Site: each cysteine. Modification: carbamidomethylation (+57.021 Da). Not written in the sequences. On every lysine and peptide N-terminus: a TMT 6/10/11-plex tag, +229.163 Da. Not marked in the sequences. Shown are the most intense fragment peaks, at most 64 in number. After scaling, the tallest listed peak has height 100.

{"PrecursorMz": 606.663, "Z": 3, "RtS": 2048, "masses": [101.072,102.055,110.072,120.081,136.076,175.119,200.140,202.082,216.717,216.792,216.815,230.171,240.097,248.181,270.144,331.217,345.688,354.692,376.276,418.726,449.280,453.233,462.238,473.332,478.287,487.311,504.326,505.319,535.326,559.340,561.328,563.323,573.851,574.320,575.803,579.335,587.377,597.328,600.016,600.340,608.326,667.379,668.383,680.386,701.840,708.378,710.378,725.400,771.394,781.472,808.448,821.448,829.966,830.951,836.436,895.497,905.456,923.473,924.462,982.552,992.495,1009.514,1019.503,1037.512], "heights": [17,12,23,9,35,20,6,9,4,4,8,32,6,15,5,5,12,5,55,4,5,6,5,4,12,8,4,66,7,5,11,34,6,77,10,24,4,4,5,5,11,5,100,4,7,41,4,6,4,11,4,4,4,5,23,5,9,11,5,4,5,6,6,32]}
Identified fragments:
mz,ion
376.276,y1 +K
505.319,y2 +E
668.383,y3 +Y
781.472,y4 +I
331.217,b1 +T
478.287,b2 +F
579.335,b3 +T
708.378,b4 +E
836.436,b5 +Q
923.473,b6 +S
1037.512,b7 +N
487.311,y2-H2O
561.328,b3-H2O
905.456,b6-H2O
1019.503,b7-H2O
680.386,a4
1009.514,a7
202.082,internal SN
101.072,imm Q
102.055,imm E
120.081,imm F
136.076,imm Y
230.171,whole tag
Candidates:
1. TFTEQSNIYEK, 0.99
Calculated mass: 1816.9613 Da; Explained intensity: 60%; Cleavages seen: 10 of 10; Measured neutral mass: 1816.967 Da

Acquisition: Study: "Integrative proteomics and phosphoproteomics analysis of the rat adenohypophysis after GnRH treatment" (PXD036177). The sample was taken from Rattus norvegicus. Conditions of this sample: material: adenohypophysis; multiplexed conditions: negative control and GnRH (gonadorelin) treated. Peptides were generated by digestion with trypsin. Spectra from Q Exactive HF, fragmentation method HCD.